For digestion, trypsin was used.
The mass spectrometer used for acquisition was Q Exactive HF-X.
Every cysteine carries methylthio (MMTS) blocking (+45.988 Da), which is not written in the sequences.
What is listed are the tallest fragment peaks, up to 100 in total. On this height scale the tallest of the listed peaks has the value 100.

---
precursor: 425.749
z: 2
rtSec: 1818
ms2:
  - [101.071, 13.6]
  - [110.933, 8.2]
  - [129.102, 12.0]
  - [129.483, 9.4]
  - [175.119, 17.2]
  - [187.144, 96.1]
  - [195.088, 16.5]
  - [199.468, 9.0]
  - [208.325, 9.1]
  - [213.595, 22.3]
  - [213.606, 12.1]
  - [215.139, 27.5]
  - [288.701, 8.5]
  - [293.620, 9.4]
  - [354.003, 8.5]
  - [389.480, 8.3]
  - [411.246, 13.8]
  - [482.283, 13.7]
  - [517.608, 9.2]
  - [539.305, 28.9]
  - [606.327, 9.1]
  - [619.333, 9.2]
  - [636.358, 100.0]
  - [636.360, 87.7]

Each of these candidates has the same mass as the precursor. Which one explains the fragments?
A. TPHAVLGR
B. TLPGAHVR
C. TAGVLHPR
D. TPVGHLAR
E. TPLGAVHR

B, that is, TLPGAHVR.

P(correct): 99%
Assigned peaks:
| m/z | ion |
|---|---|
| 175.119 | y1 |
| 187.144 | a2 |
| 215.139 | b2 |
| 411.246 | y3 |
| 482.283 | y4 |
| 539.305 | y5 |
| 619.333 | y6-NH3 |
| 636.358 | y6 |